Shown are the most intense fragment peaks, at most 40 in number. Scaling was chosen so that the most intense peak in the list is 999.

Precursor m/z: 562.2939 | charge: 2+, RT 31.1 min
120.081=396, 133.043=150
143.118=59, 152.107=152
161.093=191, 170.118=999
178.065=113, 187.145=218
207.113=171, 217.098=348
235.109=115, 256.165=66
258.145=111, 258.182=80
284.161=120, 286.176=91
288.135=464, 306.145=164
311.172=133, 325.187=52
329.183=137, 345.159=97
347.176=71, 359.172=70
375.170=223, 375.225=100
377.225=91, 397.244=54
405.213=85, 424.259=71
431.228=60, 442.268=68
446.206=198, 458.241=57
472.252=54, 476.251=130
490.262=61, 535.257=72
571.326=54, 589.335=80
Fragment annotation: 161.09 [y2 +AA], 375.23 [y3 +K(+86.04)], 535.26 [y4 +C(+57.02)], 235.11 [b2 +FS], 306.15 [b3 +A], 405.21 [b4 +V], 476.25 [b5 +A], 589.34 [b6 +L], 217.10 [b2-18], 288.14 [b3-18], 458.24 [b5-18], 571.33 [b6-18], 207.11 [a2], 258.15 [int SAV], 258.18 [int K(+86.04)A-28], 286.18 [int K(+86.04)A], 329.18 [int SAVA], 345.16 [int ALC(+57.02)], 347.18 [int C(+57.02)K(+86.04)-28], 375.17 [int C(+57.02)K(+86.04)], 446.21 [int C(+57.02)K(+86.04)A], 120.08 [immonium F], 133.04 [immonium C(cam)]
Possible identities:
1. FSAVALC(+57.02)K(+86.04)AA	90%
Modified residues: carbamidomethylation on C7 and hydroxyisobutyrylation on K8
Formula: C50H82N12O15S
Calculated mass: 1122.5743 Da
From protein: Ubiquitin carboxyl-terminal hydrolase isozyme L1 (Uchl1, Q9R0P9)
Neutral mass: 1122.573 Da
Order not shown by the fragments: F1-S2

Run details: Sample: Mus musculus. The peptides come from proteins digested with trypsin. Which instrument and fragmentation? Q Exactive Plus and HCD.